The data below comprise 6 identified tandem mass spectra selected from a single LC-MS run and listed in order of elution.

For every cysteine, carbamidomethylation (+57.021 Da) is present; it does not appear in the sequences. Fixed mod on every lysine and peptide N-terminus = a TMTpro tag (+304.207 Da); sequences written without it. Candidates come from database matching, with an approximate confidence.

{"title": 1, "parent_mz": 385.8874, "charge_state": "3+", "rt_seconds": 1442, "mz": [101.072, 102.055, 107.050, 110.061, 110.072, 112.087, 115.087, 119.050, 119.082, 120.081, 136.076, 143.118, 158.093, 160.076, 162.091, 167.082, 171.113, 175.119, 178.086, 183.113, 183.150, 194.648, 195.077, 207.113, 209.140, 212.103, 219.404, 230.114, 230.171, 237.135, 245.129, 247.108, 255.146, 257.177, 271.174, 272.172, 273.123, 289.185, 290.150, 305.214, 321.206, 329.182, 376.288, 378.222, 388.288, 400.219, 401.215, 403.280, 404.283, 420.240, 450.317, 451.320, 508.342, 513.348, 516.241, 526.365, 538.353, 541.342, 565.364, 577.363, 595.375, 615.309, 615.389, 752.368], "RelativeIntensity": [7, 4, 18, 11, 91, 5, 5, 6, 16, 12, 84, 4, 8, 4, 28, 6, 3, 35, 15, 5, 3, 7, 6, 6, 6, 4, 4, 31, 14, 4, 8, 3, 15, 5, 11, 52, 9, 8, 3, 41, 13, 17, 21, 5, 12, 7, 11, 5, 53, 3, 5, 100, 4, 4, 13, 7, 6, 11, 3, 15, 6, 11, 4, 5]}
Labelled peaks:
imm. E: 102.055
imm. H: 110.072
imm. R-NH3: 112.087
y1-NH3: 158.093
y1: 175.119
y2-NH3: 255.146
b2++: 271.174
y2: 272.172
intact tag: 305.214
a1: 376.288
b4++: 378.222
y3: 401.215
b1: 404.283
a2: 513.348
y4: 516.241
b2: 541.342
y5: 615.309
y6: 752.368
Peptide: VHVDEPR
Estimated probability: 0.99

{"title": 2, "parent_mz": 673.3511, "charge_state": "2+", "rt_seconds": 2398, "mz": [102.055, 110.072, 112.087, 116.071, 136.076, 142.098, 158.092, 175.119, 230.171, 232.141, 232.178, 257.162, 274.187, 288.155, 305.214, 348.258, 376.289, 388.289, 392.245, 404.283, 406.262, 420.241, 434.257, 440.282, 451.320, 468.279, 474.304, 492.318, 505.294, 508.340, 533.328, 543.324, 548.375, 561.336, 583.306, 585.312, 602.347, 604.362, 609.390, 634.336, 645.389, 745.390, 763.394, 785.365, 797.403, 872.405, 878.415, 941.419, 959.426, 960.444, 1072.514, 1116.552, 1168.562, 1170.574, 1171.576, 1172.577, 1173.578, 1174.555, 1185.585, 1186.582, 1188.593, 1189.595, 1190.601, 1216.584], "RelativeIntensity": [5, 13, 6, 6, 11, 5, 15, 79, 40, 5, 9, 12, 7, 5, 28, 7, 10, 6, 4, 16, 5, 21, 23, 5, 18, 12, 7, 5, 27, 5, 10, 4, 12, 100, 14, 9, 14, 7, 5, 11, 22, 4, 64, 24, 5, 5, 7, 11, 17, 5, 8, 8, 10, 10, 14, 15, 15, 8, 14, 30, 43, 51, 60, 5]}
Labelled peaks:
imm. R-NH3: 112.087
imm. Y: 136.076
y1-NH3: 158.092
y1: 175.119
y2-NH3: 257.162
y2: 274.187
internal SSL: 288.155
intact tag: 305.214
a1: 440.282
b1: 468.279
y4: 474.304
y5-H2O: 543.324
y5: 561.336
b2: 583.306
y7-H2O: 745.390
y7: 763.394
b4: 785.365
b5: 872.405
y8: 878.415
b6-H2O: 941.419
b6: 959.426
b7: 1072.514
b8: 1171.576
b8 iso1: 1172.577
b8 iso2: 1173.578
Peptide: YDSDSSLVR
Estimated probability: 0.99

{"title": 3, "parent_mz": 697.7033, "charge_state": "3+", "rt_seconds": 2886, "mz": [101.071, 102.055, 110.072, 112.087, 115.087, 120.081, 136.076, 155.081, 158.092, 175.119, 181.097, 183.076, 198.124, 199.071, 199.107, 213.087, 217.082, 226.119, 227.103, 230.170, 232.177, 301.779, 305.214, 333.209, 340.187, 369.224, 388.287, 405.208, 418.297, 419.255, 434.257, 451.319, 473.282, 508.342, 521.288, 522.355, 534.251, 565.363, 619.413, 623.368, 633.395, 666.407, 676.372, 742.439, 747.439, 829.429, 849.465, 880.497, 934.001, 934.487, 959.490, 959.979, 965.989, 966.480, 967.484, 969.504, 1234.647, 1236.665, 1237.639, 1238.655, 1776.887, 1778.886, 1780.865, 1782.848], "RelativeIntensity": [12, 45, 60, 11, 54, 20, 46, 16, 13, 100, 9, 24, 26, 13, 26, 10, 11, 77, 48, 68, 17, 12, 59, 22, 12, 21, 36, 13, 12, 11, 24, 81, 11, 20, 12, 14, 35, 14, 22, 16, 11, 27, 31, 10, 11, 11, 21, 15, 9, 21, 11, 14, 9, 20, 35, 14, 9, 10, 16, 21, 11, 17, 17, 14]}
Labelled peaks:
imm. E: 102.055
imm. R-NH3: 112.087
imm. F: 120.081
y1-NH3: 158.092
y1: 175.119
intact tag: 305.214
y3: 405.208
b1: 434.257
b2: 521.288
y4: 534.251
Peptide: ESFNEVKDETER
Estimated probability: 0.90

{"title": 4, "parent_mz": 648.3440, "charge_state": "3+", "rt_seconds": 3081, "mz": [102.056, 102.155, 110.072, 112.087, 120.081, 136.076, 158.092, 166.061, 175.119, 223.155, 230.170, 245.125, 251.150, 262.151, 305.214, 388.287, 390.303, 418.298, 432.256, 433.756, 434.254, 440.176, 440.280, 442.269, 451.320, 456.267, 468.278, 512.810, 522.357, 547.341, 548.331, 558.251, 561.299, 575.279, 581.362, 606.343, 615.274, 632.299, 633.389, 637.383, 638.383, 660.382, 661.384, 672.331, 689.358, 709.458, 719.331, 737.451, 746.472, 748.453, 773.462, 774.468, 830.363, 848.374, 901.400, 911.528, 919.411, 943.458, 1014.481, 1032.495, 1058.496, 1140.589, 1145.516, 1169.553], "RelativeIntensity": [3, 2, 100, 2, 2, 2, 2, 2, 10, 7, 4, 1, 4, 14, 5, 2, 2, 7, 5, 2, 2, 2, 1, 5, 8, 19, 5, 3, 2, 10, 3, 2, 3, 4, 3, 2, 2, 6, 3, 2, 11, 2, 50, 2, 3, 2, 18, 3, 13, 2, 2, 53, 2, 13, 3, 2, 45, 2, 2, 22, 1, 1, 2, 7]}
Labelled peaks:
imm. E: 102.056
imm. H: 110.072
imm. R-NH3: 112.087
y1-NH3: 158.092
y1: 175.119
internal IH-CO: 223.155
y2-NH3: 245.125
internal IH: 251.150
y2: 262.151
intact tag: 305.214
a1: 390.303
b1: 418.298
b5++: 456.267
b6++: 512.810
b2: 547.341
b7++: 548.331
y5-NH3: 558.251
y5: 575.279
y6-NH3: 615.274
y6: 632.299
a3: 633.389
b3: 661.384
y7: 719.331
a4: 746.472
b4: 774.468
y8-H2O: 830.363
y8: 848.374
y9-H2O: 901.400
b5: 911.528
y9: 919.411
y10-H2O: 1014.481
y10: 1032.495
y11: 1169.553
Peptide: LENIHIAESGPSESR
Estimated probability: 0.99

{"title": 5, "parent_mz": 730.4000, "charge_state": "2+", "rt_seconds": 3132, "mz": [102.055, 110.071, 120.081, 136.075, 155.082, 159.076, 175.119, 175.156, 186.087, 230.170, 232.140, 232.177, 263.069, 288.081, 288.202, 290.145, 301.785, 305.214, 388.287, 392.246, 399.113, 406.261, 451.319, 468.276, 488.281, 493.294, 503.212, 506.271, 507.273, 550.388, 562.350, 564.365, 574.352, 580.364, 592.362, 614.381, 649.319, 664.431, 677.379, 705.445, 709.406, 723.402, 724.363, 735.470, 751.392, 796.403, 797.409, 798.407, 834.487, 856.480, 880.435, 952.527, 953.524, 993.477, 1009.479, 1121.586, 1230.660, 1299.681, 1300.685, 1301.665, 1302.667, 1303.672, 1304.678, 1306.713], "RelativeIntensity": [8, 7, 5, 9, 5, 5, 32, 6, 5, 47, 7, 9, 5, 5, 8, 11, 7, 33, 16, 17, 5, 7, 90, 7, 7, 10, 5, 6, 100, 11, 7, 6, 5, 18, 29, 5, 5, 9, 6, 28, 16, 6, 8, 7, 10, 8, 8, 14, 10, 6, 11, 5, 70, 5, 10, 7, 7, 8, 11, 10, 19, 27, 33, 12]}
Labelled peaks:
imm. E: 102.055
imm. F: 120.081
intact tag: 305.214
b1: 392.246
y1: 451.319
internal PFEE: 503.212
b2: 507.273
y2-H2O: 562.350
y2: 580.364
y3: 709.406
a4: 723.402
b4: 751.392
y4: 856.480
b5: 880.435
y5: 953.524
b6: 1009.479
Peptide: SDPFEEK
Estimated probability: 0.99
Probable co-eluting peptide: TSVLEGDDM(ox)ADANVK (3+), giving b2 493.294, y2 550.388, b3 592.362, y3 664.431, b4 705.445, y4 735.470, b5 834.487

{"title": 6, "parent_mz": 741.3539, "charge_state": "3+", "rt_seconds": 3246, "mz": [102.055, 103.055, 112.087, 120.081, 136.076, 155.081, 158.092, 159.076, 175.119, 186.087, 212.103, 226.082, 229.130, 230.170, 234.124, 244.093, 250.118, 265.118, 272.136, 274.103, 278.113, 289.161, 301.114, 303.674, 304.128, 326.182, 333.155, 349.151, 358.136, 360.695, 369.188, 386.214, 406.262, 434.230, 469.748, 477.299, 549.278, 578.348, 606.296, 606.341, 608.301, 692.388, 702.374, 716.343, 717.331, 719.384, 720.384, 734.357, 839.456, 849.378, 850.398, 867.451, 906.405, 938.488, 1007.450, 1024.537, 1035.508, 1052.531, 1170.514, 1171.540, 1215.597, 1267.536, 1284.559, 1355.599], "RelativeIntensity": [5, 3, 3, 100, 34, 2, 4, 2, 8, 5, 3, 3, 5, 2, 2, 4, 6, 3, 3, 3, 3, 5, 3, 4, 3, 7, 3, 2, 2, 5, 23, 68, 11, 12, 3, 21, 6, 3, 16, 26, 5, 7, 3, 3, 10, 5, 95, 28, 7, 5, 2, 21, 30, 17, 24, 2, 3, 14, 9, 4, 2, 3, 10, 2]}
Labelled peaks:
imm. E: 102.055
imm. R-NH3: 112.087
imm. F: 120.081
imm. Y: 136.076
internal PG: 155.081
y1-NH3: 158.092
internal TG: 159.076
y1: 175.119
internal AN: 186.087
internal PGG: 212.103
internal EN-H2O: 226.082
internal EN: 244.093
internal NY-CO: 250.118
internal YT: 265.118
y3-NH3: 272.136
internal TGD: 274.103
internal NY: 278.113
y3: 289.161
internal GDQ: 301.114
internal NFA: 333.155
internal ANY: 349.151
internal GDQG: 358.136
y4-NH3: 369.188
y4: 386.214
b1: 406.262
b2: 477.299
y5: 549.278
a3: 578.348
y6: 606.296
b3: 606.341
a4: 692.388
b4-H2O: 702.374
y7-NH3: 717.331
b4: 720.384
y7: 734.357
a5: 839.456
y8: 849.378
b5: 867.451
y9: 906.405
b6: 938.488
y10: 1007.450
a7: 1024.537
b7-NH3: 1035.508
b7: 1052.531
y11: 1170.514
b8: 1215.597
y12-NH3: 1267.536
y12: 1284.559
y13: 1355.599
Peptide: TAENFANYTGDQGYPGGR
Estimated probability: 0.99

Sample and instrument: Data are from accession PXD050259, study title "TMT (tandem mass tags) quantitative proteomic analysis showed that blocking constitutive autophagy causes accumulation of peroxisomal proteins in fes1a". The sample is from Arabidopsis thaliana. The study asks how autophagy contributes to acquired thermotolerance in Arabidopsis lacking the HSP70 co-chaperone FES1a. atg7 and atg7 fes1a seedlings were heat-acclimated, exposed to lethal heat stress and allowed to recover for 24 h, with unstressed seedlings as controls, in three biological replicates. Proteomes were compared by TMT quantitative proteomics. Nine-day-old seedlings were lysed in SDT buffer, digested with trypsin by FASP, and 100 µg peptides per sample were TMT-labelled. The pooled peptides were fractionated and analysed by LC-MS/MS on a Q Exactive HF. Recorded for this sample: material: seedlings; medium: MS solid medium. For digestion, trypsin was used. Fragmentation by HCD; spectra measured on Q Exactive HF.